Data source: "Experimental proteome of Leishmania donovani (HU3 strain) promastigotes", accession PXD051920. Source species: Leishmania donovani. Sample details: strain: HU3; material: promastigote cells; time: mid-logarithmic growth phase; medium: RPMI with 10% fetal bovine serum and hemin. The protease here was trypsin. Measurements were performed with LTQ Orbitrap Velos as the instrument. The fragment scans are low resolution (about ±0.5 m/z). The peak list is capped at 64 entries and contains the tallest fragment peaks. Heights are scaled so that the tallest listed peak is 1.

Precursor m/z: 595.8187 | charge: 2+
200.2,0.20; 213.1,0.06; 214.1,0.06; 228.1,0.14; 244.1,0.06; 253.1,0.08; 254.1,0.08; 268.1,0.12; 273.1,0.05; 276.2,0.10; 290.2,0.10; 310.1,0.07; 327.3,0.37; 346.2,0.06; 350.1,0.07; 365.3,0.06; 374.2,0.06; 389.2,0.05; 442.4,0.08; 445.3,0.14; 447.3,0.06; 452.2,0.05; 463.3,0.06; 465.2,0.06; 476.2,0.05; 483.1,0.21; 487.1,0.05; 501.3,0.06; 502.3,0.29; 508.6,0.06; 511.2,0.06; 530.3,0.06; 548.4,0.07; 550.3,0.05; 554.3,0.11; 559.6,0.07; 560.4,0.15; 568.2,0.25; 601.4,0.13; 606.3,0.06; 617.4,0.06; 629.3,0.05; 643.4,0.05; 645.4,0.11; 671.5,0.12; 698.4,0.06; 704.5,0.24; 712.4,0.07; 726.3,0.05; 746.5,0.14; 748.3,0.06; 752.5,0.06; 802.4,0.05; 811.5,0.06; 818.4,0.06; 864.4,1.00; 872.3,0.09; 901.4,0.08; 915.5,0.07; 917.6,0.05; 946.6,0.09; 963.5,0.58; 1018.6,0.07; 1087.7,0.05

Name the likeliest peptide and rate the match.
NLVC[+57.0215]SDLITR (confidence 99%)

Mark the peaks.
- y7, 864.4
- y8, 963.5
- b3, 327.3
- y4, 502.3
- y6, 704.5
- a2, 200.2
- b2, 228.1
- y2, 276.2
- y8-NH3, 946.6
- b3-NH3, 310.1
- b8, 915.5
- y5, 617.4
- y3, 389.2
- b7, 802.4

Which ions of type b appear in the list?
b2, b3, b7 and b8.

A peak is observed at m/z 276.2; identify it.
m/z 276.2 is assigned as y2, that is, the last 2 residues (TR), charge 1+.

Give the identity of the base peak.
m/z 864.4 = y7; the last 7 residues (CSDLITR), charge 1+.